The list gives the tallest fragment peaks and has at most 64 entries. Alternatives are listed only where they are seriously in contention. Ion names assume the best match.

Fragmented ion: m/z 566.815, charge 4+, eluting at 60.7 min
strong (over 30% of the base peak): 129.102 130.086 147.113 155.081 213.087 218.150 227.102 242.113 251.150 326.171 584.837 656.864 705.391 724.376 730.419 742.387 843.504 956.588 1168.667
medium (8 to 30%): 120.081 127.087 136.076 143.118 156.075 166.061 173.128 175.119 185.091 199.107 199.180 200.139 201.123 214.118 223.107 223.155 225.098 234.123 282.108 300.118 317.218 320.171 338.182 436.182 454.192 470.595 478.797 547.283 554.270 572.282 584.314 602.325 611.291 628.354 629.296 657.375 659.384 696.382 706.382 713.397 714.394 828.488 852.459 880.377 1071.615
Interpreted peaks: 147.113 y1, 218.150 y2, 317.218 y3, 659.384 y6, 730.419 y7, 843.504 y8, 956.588 y9, 478.797 y9++, 1071.615 y10, 1168.667 y11, 584.837 y11++, 628.354 y12++, 656.864 y13++, 705.391 y14++, 470.595 y14+++, 251.150 b2, 338.182 b3, 572.282 b5, 742.387 b7, 129.102 y1-H2O, 130.086 y1-NH3, 200.139 y2-H2O, 201.123 y2-NH3, 713.397 y7-NH3, 696.382 y14-H2O++, 320.171 b3-H2O, 234.123 b4-H2O++, 554.270 b5-H2O, 724.376 b7-H2O, 223.155 a2, 714.394 a7, 127.087 internal PG-CO, 155.081 internal PG, 185.091 internal SP, 213.087 internal PD, 225.098 internal HS, 242.113 internal PGS, 282.108 internal SPD-H2O, 300.118 internal SPD, 326.171 internal PDL, 454.192 internal PGSPD, 120.081 immonium F
Assignment: LHSFSIGLPGSPDLIAARDVAK
How sure: 0.99
Lower-ranked matches: -
PTMs: none | Elemental formula: C102H166N28O30 | Calculated monoisotopic mass: 2263.2325 Da | Share of listed intensity explained: 80% | Precursor neutral mass: 2263.231 Da

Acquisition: Digestion of the proteins employed trypsin. Instrument used: Q Exactive. Fragmentation used: HCD.